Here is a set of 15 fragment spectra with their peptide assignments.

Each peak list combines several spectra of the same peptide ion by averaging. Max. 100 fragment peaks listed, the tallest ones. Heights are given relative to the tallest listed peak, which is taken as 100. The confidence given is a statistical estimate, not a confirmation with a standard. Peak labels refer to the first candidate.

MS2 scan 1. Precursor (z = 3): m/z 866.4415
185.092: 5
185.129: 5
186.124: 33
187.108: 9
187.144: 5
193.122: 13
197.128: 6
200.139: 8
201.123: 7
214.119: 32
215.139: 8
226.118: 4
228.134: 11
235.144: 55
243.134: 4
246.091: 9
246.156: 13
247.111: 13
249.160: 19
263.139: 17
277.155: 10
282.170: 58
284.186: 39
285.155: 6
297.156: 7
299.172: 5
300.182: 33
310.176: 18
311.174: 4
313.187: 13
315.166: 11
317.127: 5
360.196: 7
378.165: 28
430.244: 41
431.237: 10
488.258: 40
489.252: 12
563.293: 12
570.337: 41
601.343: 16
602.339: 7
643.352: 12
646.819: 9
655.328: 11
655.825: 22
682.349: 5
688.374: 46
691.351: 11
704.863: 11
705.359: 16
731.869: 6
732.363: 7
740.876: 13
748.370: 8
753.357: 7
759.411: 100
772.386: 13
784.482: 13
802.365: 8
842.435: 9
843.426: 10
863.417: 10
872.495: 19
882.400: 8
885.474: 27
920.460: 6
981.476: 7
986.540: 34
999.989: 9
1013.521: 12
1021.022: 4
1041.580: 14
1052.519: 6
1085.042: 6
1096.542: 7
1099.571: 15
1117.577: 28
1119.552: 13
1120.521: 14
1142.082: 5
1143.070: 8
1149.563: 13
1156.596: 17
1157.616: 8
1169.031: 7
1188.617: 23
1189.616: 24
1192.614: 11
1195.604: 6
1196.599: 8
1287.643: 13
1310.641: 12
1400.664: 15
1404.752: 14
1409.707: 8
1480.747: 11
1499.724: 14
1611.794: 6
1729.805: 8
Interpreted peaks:
759.411	y8
688.374	y7
488.258	y5
986.540	y10
186.124	a2
214.119	b2
1117.577	y11
1189.616	y12+i
1188.617	y12
655.825	b13²⁺
872.495	y9
705.359	b14²⁺
601.343	y6
1099.571	y11-H2O
246.156	y2
1119.552	b23²⁺
740.876	b15²⁺
1310.641	b13
228.134	int. NI
1480.747	b15
315.166	b3
1192.614	y24²⁺
431.237	y4
843.426	b7+i
863.417	b17²⁺
646.819	b13-H2O²⁺
842.435	b7
246.091	int. MN
200.139	int. NI-CO
215.139	int. TI
1409.707	b14
1196.599	b12+i
602.339	y6+i
297.156	b3-H2O
360.196	y3
201.123	int. SL
732.363	b15-NH3²⁺
197.128	int. TI-H2O
1195.604	b12
1611.794	b16
731.869	b15-H2O²⁺
299.172	int. NIA
185.129	int. IA
1142.082	y23²⁺
317.127	int. AMN
187.144	int. TI-CO
1021.022	y21²⁺
243.134	int. IE
Candidate: VNTIEERPGGAAN(deam)VAMNIASLGANAR (99%)

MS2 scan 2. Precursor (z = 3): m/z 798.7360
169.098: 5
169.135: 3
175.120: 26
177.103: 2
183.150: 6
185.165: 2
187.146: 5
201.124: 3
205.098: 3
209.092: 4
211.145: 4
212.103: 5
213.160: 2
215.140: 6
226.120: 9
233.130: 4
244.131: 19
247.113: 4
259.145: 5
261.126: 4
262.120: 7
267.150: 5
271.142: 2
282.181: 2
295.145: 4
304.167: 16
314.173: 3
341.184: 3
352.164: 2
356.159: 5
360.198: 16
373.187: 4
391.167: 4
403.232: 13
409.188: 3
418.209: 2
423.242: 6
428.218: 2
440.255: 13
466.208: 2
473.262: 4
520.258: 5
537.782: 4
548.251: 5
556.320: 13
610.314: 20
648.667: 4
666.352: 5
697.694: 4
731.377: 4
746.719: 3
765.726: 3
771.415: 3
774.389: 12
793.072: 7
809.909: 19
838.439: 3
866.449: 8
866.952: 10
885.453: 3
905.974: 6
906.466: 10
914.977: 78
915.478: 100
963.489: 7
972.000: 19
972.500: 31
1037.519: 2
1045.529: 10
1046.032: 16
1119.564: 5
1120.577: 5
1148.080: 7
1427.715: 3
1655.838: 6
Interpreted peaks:
915.478	y16²⁺+i
914.977	y16²⁺
972.500	y17²⁺
175.120	y1
809.909	y14²⁺
304.167	b3
1046.032	y18²⁺
403.232	y3
774.389	y13²⁺
866.952	y15²⁺+i
906.466	y16-NH3²⁺
866.449	y15²⁺
1148.080	y20²⁺
963.489	y17-H2O²⁺
905.974	y16-H2O²⁺
183.150	int. PI-CO
267.150	int. FF-CO
1119.564	y19²⁺
548.251	b5-H2O
666.352	y11²⁺
537.782	y9²⁺
295.145	int. FF
473.262	y8²⁺
697.694	y18³⁺
211.145	int. PI
746.719	y19³⁺
205.098	int. GF
765.726	y20³⁺
177.103	int. GF-CO
1037.519	y18-NH3²⁺
352.164	int. GFF
282.181	int. PIA
Candidate: VGFFN(deam)PIASEKEEGTRLDLDR (99%)

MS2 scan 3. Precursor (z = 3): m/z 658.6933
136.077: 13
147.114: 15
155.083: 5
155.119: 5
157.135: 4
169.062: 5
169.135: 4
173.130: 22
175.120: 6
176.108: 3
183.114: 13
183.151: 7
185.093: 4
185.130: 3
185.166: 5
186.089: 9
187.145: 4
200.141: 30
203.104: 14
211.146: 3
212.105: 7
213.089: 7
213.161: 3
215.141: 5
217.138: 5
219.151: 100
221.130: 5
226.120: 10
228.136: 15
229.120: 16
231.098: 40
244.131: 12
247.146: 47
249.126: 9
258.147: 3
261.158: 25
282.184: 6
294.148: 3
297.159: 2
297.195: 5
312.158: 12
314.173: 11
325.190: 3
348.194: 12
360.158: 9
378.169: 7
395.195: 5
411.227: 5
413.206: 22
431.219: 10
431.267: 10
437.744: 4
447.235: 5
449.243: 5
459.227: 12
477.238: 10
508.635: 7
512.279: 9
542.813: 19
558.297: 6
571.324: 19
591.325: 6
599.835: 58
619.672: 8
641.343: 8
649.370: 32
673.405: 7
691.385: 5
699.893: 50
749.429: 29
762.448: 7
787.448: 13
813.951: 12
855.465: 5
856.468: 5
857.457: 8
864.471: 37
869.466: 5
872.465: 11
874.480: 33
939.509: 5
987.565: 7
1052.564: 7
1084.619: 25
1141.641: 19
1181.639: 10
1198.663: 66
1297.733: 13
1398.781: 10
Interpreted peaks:
219.151	a2
1198.663	y12
599.835	y12²⁺
699.893	y14²⁺
247.146	b2
231.098	int. TE
864.471	y17²⁺
874.480	y8
649.370	y13²⁺
200.141	int. IN-CO
749.429	y15²⁺
261.158	y2
1084.619	y10
542.813	y10²⁺
1141.641	y11
571.324	y11²⁺
229.120	int. EV
228.136	int. IN
147.114	y1
203.104	int. TE-CO
787.448	y7
1297.733	y13
459.227	b4-H2O
813.951	y16²⁺
348.194	b3
244.131	y2-NH3
872.465	b9-H2O
477.238	b4
431.267	y4
1181.639	y12-NH3
1398.781	y14
431.219	int. TEVT
249.126	int. FT
360.158	int. FTE-H2O
212.105	int. GGP
673.405	y6
987.565	y9
213.089	int. TE-H2O
378.169	int. FTE
183.151	int. PL-CO
591.325	y12-NH3²⁺
558.297	b5-H2O
691.385	y14-NH3²⁺
221.130	int. FT-CO
856.468	y8-H2O
155.083	int. GP
449.243	a4
855.465	y17-H2O²⁺
437.744	y8²⁺
211.146	int. PL
325.190	int. GGPL
258.147	int. TVG
Candidate: VFTEVTVGGPLSNNKGINK (99%)

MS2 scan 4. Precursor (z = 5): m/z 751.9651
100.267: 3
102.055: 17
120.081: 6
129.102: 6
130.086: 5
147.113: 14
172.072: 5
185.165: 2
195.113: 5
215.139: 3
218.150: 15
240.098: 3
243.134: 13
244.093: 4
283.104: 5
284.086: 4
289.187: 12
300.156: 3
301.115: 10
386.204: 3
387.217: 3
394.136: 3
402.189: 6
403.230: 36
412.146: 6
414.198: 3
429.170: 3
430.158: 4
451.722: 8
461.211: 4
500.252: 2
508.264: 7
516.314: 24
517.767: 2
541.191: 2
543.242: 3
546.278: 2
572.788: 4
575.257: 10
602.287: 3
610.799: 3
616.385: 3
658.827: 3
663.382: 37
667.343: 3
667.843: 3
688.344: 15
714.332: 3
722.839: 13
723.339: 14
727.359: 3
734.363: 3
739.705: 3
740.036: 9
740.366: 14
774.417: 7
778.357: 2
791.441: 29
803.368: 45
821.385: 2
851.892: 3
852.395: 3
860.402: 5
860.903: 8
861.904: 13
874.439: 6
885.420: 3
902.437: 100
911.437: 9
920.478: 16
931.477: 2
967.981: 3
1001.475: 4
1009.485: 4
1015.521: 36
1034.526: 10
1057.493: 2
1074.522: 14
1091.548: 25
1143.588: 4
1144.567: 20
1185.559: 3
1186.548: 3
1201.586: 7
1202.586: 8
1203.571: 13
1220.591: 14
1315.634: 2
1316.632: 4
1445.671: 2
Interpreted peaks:
902.437	b16-H2O²⁺
102.055	Imm-E
147.113	y1
861.904	b15²⁺
911.437	b16²⁺
129.102	y1-H2O
130.086	y1-NH3
195.113	y3-NH3²⁺
1143.588	y9
967.981	b17²⁺
727.359	b12²⁺
616.385	y5
185.165	a2
Candidate: VIHDISEM(ox)NRIEPGDVLVTDM(ox)TDPDWEPIMKK (90%)

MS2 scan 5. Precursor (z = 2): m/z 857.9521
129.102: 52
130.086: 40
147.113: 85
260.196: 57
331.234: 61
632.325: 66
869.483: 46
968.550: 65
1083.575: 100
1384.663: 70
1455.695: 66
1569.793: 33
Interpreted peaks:
1083.575	b11
147.113	y1
1384.663	b14
632.325	y6
1455.695	b15
968.550	b10
331.234	y3
260.196	y2
129.102	a2
869.483	b9
130.086	y1-NH3
Candidate: VGGRVESLAVDEGDAIK (90%)

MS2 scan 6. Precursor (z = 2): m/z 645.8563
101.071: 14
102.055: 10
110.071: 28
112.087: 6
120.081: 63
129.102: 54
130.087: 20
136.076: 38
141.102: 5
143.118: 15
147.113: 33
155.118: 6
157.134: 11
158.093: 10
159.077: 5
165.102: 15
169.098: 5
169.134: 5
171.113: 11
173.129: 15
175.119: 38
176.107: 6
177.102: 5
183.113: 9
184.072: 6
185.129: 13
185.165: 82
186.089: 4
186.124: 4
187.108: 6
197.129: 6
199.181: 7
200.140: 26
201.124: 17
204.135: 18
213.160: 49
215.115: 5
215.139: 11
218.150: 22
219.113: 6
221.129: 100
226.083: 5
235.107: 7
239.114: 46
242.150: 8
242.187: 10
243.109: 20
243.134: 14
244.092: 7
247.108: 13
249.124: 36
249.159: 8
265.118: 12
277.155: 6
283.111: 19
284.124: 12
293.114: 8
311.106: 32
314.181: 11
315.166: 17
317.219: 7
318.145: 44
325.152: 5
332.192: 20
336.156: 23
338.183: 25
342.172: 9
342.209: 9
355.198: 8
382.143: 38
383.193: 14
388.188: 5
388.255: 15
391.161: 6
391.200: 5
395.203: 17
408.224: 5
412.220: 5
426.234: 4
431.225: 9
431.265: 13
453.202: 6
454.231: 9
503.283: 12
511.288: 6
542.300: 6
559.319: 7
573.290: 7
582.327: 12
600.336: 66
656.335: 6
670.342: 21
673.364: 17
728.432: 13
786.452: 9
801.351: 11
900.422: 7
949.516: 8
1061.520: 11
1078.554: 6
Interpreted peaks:
185.165	a2
600.336	b5-H2O
129.102	y1-H2O
213.160	b2
136.076	Imm-Y
147.113	y1
130.087	y1-NH3
332.192	y3
204.135	y2
673.364	y6
315.166	y3-NH3
101.071	Imm-Q
431.265	y4
314.181	y3-H2O
1061.520	y9-NH3
102.055	Imm-E
786.452	y7
342.172	int. NQV
342.209	b3
949.516	y8
559.319	y5
1078.554	y9
187.108	y2-NH3
656.335	y6-NH3
542.300	y5-NH3
391.200	int. YLN
186.124	y2-H2O
Candidate: VLEYLNQVQGK (99%)

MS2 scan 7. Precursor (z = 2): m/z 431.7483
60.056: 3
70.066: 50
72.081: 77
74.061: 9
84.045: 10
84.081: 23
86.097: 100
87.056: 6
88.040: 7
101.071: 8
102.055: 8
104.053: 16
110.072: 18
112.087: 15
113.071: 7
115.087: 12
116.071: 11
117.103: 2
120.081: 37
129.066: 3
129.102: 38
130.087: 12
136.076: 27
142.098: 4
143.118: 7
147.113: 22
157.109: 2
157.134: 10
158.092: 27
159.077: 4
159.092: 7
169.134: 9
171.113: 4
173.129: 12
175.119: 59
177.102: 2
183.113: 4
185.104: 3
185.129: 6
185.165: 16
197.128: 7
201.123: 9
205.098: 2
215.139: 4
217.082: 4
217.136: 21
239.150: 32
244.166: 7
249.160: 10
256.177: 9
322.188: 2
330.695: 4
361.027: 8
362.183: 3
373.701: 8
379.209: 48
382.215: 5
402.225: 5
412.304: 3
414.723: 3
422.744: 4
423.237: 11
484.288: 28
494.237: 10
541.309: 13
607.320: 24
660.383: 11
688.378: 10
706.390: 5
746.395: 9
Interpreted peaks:
86.097	Imm-L/I
72.081	Imm-V
175.119	y1
379.209	y3
120.081	Imm-F
239.150	b2-NH3
484.288	b4
158.092	y1-NH3
607.320	y5
112.087	Imm-R-NH3
541.309	b5
660.383	a6
423.237	parent-NH3²⁺
688.378	b6
494.237	y4
256.177	b2
746.395	y6-NH3
373.701	y6-NH3²⁺
88.040	Imm-D
382.215	y6²⁺
422.744	parent-H2O²⁺
362.183	y3-NH3
177.102	int. GF-CO
205.098	int. GF
157.109	y1-H2O
322.188	y2
Candidate: VRIDGFR (99%)

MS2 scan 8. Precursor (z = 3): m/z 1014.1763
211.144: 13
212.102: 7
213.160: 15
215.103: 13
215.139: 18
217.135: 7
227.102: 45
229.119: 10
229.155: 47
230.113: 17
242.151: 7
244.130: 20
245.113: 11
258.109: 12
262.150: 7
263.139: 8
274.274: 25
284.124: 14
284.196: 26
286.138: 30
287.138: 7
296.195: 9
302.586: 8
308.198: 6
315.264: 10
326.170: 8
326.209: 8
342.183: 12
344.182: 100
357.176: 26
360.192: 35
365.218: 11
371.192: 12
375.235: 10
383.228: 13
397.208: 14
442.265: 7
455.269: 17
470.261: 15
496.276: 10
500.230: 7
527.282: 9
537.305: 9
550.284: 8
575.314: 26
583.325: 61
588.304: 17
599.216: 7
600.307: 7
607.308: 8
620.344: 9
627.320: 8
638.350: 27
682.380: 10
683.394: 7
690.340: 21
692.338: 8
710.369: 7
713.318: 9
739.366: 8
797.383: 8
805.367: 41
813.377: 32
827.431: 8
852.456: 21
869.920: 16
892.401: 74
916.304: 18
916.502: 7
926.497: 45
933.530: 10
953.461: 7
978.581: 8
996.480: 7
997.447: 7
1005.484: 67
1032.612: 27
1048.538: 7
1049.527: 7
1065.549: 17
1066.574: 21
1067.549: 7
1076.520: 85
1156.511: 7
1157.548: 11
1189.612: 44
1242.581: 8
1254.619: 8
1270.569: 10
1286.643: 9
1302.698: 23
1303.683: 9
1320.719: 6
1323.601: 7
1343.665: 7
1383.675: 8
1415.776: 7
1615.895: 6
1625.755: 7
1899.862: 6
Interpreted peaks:
1076.520	y10
892.401	y8
1005.484	y9
1189.612	y11
805.367	y7
813.377	b15²⁺
286.138	b3
357.176	b4
284.196	int. VIA
575.314	y5
1302.698	y12
690.340	y6
244.130	y4-NH3²⁺
869.920	b16²⁺
470.261	b5
215.103	b2
371.192	int. DAAI
258.109	int. DAA
375.235	y3
1303.683	y12+i
262.150	y2
1625.755	b15
1415.776	y13
442.265	a5
287.138	b3+i
Candidate: VDAAIEESVIAHM(ox)NELLIALSDDAELSR (99%)

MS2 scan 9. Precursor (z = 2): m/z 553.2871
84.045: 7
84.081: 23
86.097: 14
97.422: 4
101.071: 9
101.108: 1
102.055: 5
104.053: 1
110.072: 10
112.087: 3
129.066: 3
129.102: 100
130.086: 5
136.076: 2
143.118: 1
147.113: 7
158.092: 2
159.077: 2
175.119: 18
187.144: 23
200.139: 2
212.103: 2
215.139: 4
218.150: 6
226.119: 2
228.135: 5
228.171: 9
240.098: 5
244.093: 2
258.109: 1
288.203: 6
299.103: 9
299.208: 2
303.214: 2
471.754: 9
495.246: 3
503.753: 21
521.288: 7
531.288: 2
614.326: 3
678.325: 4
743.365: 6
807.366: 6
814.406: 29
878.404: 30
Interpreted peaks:
878.404	y7
814.406	y7-CH4SO
84.081	Imm-K-NH3
503.753	y8²⁺
175.119	y1
86.097	Imm-L/I
228.171	b2
471.754	y8-CH4SO²⁺
521.288	parent-CH4SO²⁺
84.045	Imm-E-H2O
807.366	y6
743.365	y6-CH4SO
288.203	y2
102.055	Imm-E
678.325	y5
614.326	y5-CH4SO
112.087	Imm-R-NH3
299.208	b3
531.288	y4
158.092	y1-NH3
101.108	Imm-K
104.053	Imm-M
Candidate: VKAEM(ox)ENLR (99%)

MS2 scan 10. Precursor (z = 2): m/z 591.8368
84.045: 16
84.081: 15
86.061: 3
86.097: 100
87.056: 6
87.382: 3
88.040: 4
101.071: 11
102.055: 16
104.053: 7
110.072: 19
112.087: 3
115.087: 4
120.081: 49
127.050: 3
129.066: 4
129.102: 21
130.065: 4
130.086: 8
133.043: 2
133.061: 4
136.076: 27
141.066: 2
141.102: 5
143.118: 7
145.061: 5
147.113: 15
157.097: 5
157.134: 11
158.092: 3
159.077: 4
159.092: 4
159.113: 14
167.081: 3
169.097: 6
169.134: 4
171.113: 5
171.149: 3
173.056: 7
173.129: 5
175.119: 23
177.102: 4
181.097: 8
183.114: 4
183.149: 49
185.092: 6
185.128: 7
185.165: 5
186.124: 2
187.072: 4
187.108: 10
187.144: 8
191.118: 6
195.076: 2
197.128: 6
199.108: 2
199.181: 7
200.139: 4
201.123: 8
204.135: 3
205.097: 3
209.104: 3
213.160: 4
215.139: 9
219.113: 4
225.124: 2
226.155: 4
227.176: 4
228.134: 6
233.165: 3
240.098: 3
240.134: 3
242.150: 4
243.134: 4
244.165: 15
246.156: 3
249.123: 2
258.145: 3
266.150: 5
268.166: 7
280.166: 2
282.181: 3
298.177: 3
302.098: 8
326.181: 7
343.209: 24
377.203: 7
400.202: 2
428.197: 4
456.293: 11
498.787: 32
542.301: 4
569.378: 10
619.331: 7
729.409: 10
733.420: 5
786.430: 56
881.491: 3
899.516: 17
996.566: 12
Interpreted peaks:
86.097	Imm-L/I
786.430	y7
498.787	y9²⁺
343.209	y3
175.119	y1
899.516	y8
159.113	a2
996.566	y9
456.293	y4
187.108	b2
569.378	y5
729.409	y6
268.166	int. PLG
326.181	y3-NH3
169.097	b2-H2O
266.150	b3-H2O
542.301	y10²⁺
428.197	int. PLGC(cam)
282.181	int. LPA
298.177	int. SPL
246.156	y2
158.092	y1-NH3
112.087	Imm-R-NH3
133.043	Imm-C(cam)
280.166	int. SPL-H2O
Candidate: VSPLGC(cam)LLPAR (99%)

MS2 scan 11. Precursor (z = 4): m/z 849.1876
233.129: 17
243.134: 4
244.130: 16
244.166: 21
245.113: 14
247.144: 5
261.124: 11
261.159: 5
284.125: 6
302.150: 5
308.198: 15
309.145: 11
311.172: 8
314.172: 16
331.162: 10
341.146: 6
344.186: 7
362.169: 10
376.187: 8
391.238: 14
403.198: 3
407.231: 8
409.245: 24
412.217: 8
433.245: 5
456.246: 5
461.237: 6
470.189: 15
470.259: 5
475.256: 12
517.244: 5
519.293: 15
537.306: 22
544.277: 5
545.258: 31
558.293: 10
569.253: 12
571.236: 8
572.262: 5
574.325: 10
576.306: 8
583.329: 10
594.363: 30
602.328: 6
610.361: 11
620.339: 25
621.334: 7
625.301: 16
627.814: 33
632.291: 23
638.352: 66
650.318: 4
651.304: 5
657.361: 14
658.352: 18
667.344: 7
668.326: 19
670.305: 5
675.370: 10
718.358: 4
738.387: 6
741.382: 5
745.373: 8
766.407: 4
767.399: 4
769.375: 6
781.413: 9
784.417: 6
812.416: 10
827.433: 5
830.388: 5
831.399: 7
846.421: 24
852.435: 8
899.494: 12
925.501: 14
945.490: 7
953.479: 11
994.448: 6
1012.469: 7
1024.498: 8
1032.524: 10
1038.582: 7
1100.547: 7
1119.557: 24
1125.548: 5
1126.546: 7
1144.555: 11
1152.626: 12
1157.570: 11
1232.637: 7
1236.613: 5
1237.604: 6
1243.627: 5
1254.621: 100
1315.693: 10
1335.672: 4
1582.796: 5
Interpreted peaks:
1254.621	y11
627.814	y11²⁺
244.166	y2
668.326	int. PENEVV
625.301	y5
314.172	b3
470.189	int. PENE
657.361	b6-H2O
569.253	int. PENEV
475.256	int. DVFL
1144.555	b10
953.479	y8
261.124	y4-NH3²⁺
1157.570	y10
574.325	b5
675.370	b6
362.169	int. DVF
852.435	y7
407.231	y3
1100.547	y9
1126.546	b10-H2O
341.146	int. PEN
461.237	b4
1237.604	y11-NH3
738.387	y6
456.246	int. VINE
1243.627	b11
1236.613	y11-H2O
470.259	int. INEI
433.245	a4
1582.796	y14
517.244	int. PGFTN
302.150	int. PGF
403.198	int. PGFT
Candidate: VDVFLTPENEVVINEINTLPGFTNISMYPK (99%)

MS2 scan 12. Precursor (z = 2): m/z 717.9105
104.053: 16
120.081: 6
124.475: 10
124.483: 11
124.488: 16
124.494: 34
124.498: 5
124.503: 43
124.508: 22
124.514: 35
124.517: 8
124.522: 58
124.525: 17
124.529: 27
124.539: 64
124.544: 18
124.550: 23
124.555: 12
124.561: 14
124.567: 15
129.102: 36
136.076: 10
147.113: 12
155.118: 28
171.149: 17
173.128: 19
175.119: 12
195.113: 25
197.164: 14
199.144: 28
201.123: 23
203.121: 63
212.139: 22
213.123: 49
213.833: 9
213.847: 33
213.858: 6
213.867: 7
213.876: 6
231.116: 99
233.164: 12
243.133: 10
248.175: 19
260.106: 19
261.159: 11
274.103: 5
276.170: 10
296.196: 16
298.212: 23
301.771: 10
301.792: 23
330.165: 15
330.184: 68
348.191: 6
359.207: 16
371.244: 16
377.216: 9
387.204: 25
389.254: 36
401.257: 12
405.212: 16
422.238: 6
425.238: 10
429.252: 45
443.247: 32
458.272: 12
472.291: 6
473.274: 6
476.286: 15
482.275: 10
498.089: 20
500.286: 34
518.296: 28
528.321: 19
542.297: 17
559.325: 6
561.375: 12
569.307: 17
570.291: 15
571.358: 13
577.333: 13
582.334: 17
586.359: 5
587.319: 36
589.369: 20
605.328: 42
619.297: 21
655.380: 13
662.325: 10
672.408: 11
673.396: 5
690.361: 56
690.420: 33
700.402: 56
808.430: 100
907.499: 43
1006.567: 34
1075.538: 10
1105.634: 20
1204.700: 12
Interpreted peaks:
808.430	y8
231.116	b2
330.184	b3
203.121	a2
429.252	b4
907.499	y9
129.102	y1-H2O
1006.567	y10
298.212	int. VVV
1105.634	y11
528.321	b5
582.334	y6
296.196	int. VVP
104.053	Imm-M
401.257	a4
147.113	y1
1204.700	y12
425.238	int. VVPE
Candidate: VMVVVVPEHGGALK (99%)

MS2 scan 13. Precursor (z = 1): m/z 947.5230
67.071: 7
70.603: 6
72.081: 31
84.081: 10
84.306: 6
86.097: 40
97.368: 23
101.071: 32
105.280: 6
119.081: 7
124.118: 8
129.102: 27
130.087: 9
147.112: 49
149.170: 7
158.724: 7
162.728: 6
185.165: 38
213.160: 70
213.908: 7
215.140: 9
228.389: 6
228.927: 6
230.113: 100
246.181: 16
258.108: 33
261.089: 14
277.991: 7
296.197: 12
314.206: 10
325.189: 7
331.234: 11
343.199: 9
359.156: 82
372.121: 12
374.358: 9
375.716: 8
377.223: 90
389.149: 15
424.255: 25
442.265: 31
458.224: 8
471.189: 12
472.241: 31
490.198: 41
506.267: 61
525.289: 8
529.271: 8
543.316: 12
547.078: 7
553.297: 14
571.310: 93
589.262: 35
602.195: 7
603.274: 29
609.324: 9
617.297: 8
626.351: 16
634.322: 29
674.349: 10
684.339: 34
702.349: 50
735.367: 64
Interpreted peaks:
230.113	int. TQ
571.310	b5
377.223	y3
359.156	int. TQE
213.160	b2
735.367	y6
506.267	y4
702.349	b6
147.112	y1
490.198	int. TQEM
86.097	Imm-L/I
185.165	a2
684.339	b6-H2O
258.108	int. QE
101.071	Imm-Q
442.265	b4
472.241	int. LTQE
72.081	Imm-V
634.322	y5
129.102	y1-H2O
424.255	b4-H2O
246.181	y2
389.149	int. QEM
553.297	b5-H2O
261.089	int. EM
543.316	a5
84.081	Imm-K-NH3
674.349	a6
314.206	b3
215.140	int. LT
343.199	int. LTQ
617.297	y5-NH3
325.189	int. LTQ-H2O
Candidate: VLTQEMVK (99%)

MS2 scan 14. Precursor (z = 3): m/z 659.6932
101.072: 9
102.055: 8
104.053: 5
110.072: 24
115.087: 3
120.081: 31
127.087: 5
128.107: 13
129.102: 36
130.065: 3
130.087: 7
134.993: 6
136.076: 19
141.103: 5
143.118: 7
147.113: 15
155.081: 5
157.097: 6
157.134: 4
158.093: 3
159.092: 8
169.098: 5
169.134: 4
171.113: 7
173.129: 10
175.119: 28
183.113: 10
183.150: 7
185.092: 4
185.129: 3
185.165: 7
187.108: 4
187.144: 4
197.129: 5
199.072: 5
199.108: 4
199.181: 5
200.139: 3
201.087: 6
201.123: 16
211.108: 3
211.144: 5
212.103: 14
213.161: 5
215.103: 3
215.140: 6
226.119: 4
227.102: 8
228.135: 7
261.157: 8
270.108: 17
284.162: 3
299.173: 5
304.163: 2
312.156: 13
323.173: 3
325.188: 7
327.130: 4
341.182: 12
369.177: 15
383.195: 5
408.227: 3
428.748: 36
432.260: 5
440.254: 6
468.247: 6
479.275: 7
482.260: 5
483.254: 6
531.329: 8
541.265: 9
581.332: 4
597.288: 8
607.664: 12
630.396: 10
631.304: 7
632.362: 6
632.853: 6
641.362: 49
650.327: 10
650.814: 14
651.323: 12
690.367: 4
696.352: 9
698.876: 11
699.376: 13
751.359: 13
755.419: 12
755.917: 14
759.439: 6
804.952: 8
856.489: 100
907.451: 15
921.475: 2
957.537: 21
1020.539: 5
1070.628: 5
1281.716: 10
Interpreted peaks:
856.489	y7
641.362	y11²⁺
428.748	y7²⁺
129.102	a2
175.119	y1
957.537	y8
270.108	int. GPD
907.451	b9
369.177	b4
212.103	int. PN
755.917	y13²⁺+i
312.156	int. PDV
699.376	y12²⁺+i
607.664	y16³⁺
755.419	y13²⁺
341.182	a4
698.876	y12²⁺
630.396	y5
1281.716	y11
696.352	b7
227.102	int. PE
531.329	y4
102.055	Imm-E
804.952	y14²⁺
479.275	y8²⁺
325.188	int. PNL
185.165	int. VL-CO
228.135	int. NL
171.113	int. TP-CO
468.247	b5
157.097	b2
759.439	y6
632.362	y11-H2O²⁺
632.853	y11-NH3²⁺
215.140	int. LT
440.254	a5
155.081	int. GP
197.129	int. LT-H2O
1020.539	b10
213.161	int. VL
1070.628	y9
432.260	y3
127.087	int. GP-CO
199.108	int. TP
581.332	b6
187.108	int. DV-CO
690.367	y12-NH3²⁺
327.130	int. DPN
187.144	int. LT-CO
158.093	y1-NH3
215.103	int. DV
200.139	int. NL-CO
304.163	y2
Candidate: VGPDVLDPNLTPEVVKER (99%)

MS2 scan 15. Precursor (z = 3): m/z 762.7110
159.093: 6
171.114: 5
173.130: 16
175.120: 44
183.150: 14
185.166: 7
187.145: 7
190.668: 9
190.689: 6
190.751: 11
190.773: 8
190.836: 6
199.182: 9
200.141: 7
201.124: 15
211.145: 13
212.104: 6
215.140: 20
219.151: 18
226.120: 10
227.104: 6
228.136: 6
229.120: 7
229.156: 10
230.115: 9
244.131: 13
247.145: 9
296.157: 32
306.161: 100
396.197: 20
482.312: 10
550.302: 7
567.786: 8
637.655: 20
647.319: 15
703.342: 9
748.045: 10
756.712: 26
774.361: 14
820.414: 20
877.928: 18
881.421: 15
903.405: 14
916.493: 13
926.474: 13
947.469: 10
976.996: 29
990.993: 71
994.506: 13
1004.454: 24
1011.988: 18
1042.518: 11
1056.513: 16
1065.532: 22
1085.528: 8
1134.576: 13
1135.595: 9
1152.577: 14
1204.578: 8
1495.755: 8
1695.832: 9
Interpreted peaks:
306.161	y2
990.993	b17²⁺
175.120	y1
296.157	y4²⁺
756.712	parent-H2O³⁺
1004.454	y8-NH3
820.414	y14²⁺
396.197	y6²⁺
215.140	int. LT
637.655	y16³⁺
1011.988	y17-NH3²⁺
219.151	a2
877.928	y15²⁺
1056.513	b18²⁺
173.130	int. SL-CO
881.421	b7
201.124	int. SL
647.319	b5
774.361	y6-NH3
1152.577	b10
903.405	y7-NH3
926.474	b16²⁺
994.506	b8
947.469	y16-NH3²⁺
1695.832	b15
247.145	b2
1085.528	y18-NH3²⁺
567.786	y9²⁺
1204.578	y10-NH3
1495.755	b13
187.145	int. LT-CO
Candidate: VFERDSFLASLTEAEREMR (99%)

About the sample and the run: Derived from Escherichia coli. Fragmentation by HCD.